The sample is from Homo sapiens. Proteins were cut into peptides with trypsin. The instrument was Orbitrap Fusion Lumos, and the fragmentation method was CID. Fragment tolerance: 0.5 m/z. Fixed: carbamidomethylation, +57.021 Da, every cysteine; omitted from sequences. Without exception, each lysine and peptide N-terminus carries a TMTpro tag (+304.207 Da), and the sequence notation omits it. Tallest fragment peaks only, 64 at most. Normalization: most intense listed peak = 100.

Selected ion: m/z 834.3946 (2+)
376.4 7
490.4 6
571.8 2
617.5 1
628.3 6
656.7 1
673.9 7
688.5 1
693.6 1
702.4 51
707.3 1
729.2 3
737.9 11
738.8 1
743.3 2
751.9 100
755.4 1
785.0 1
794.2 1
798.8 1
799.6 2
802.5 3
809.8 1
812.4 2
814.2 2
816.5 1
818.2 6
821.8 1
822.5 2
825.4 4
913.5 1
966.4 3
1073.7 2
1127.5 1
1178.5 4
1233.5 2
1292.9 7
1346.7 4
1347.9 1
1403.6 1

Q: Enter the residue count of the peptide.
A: The peptide has 12 residues.

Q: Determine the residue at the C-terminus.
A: Phenylalanine [F].

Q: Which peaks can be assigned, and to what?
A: 966.4 = y8+, 1178.5 = y10+ +PD, 376.4 = b1+ +A, 490.4 = b2+ +N, 702.4 = b4+ +PD, 1073.7 = b7+ +PNC, 1346.7 = b9+ +CL, 825.4 = prec-H2O++, 1347.9 = b9+ M+1

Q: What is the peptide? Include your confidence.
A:
#1 ANPDPNCCLGVF - confident

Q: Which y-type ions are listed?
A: y8 and y10.

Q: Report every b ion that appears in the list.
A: b1, b2, b4, b7 and b9.